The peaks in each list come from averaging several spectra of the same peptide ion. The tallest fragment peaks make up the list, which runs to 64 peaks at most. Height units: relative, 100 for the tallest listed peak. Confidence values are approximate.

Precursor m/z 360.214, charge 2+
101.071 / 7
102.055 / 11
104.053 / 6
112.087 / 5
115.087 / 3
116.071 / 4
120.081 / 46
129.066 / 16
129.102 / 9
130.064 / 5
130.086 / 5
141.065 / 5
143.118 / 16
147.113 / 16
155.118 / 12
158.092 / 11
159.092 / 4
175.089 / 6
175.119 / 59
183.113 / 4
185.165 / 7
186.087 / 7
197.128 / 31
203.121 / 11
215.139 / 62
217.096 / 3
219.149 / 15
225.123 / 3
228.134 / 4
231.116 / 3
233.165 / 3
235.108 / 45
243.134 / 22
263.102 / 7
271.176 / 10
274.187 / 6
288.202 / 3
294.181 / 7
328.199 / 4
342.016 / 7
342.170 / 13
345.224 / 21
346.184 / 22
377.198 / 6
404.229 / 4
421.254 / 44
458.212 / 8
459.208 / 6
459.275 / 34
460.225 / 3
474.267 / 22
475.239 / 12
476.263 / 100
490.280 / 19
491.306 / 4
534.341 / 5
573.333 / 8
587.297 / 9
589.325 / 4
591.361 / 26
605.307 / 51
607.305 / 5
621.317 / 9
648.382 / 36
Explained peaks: y1 +R (175.119), y2 +V (274.187), y3 +F (421.254), y4 +I (534.341), y5 +G (591.361), y6 +G (648.382), b2 +AG (129.066), b3 +G (186.087), y3-NH3 (404.229), a2 (101.071), a3 (158.092), int GGI (228.134), imm R-NH3 (112.087), imm F (120.081)
Candidate peptides:
- AGGIFVR, almost certain
Molecular formula: C33H54N10O8
Intensity explained: 28%
Residues the ladder does not order: none

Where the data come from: organism=Escherichia coli. Note that fragmentation was by HCD.